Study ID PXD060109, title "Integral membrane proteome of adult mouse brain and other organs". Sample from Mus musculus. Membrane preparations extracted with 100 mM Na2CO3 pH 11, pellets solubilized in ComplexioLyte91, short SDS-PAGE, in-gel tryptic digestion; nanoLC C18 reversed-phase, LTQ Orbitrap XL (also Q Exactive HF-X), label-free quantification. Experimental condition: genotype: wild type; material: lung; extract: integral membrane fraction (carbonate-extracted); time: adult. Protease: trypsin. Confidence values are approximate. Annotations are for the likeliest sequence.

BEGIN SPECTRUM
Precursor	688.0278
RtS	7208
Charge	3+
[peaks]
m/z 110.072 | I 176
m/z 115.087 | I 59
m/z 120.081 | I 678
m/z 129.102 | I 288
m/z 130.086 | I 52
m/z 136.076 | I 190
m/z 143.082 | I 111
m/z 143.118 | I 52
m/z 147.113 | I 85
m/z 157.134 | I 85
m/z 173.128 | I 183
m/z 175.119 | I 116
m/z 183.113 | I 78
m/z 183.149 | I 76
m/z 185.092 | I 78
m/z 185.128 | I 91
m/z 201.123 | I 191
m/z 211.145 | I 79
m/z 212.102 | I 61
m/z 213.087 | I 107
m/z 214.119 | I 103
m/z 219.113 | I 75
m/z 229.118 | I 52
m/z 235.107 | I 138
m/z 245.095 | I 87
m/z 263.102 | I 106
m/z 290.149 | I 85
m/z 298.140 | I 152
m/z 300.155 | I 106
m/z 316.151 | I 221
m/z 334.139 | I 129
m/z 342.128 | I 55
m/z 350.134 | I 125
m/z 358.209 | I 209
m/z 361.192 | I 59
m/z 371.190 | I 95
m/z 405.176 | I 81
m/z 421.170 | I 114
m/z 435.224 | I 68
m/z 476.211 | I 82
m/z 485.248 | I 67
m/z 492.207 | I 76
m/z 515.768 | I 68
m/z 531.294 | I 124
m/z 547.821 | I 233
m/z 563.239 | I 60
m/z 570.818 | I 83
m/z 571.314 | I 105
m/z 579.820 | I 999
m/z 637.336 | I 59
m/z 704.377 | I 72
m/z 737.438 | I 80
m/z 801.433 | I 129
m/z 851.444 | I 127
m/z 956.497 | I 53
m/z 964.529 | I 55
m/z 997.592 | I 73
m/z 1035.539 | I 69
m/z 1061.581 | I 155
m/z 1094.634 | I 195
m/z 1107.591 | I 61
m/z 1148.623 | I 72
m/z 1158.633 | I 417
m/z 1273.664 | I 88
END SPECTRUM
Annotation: y1 (147.113); y3 (358.209); y6 (704.377); y7 (851.444); y8 (964.529); y9 (1061.581); y9++ (531.294); y10 (1158.633); y10++ (579.820); y11 (1273.664); y11++ (637.336); b2 (201.123); b3 (316.151); y1-H2O (129.102); y1-NH3 (130.086); y10-CH4SO (1094.634); y10-CH4SO++ (547.821); b2-H2O (183.113); b3-H2O (298.140); a2 (173.128); internal-AA-CO (115.087); internal-AA (143.082); internal-AL-CO (157.134); internal-PL-CO (183.149); internal-DP-CO (185.092); internal-AL (185.128); internal-PL (211.145); internal-PN (212.102); internal-DP (213.087); internal-AAA (214.119); internal-FA (219.113); internal-LD (229.118); internal-DF-CO (235.107); internal-DF (263.102); internal-FAA (290.149); internal-ALD (300.155); internal-DFA (334.139); internal-SDF (350.134); internal-AALD (371.190); internal-DFAA (405.176); internal-SDFA (421.170); immonium F (120.081)
Leading candidate: LSDFAAALDPPLFM(+15.99)AKPNK
Est. probability: 99%
Share of listed intensity explained: 78%; Bond coverage: 10 of 18; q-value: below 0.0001; Organism: Mus musculus; Order taken from the database: L1-S2, F4-L8, M14-K16, P17-N18